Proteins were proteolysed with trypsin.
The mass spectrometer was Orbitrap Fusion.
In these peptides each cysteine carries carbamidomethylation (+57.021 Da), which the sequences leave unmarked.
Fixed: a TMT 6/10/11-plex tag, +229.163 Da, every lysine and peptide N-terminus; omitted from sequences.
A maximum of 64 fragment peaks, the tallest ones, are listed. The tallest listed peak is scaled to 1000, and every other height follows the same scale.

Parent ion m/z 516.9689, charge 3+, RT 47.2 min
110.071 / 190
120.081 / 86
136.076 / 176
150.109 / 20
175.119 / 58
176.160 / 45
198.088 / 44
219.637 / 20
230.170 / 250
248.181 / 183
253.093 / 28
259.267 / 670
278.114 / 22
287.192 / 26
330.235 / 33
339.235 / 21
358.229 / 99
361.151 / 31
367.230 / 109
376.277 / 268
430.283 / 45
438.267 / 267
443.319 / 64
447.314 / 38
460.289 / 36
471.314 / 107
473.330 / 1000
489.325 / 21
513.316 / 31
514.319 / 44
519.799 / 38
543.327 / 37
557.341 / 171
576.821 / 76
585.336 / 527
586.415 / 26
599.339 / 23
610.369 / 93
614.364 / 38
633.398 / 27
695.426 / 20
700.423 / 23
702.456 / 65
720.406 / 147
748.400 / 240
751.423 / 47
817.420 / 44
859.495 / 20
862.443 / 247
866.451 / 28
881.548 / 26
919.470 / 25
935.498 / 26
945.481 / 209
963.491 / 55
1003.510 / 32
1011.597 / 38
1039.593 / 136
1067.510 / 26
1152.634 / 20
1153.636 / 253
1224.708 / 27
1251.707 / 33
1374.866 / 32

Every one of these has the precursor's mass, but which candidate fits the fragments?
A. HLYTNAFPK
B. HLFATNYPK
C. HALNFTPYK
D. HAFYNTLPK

D: HAFYNTLPK.

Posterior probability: 99%
Fragment matches: 376.277 is y1+; 473.330 is y2+; 586.415 is y3+; 367.230 is b1+; 438.267 is b2+; 219.637 is b2++; 585.336 is b3+; 748.400 is b4+; 862.443 is b5+; 963.491 is b6+; 945.481 is b6-H2O+; 339.235 is a1+; 557.341 is a3+; 720.406 is a4+; 935.498 is a6+; 278.114 is internal YN; 110.071 is H immonium; 120.081 is F immonium; 136.076 is Y immonium; 230.170 is whole tag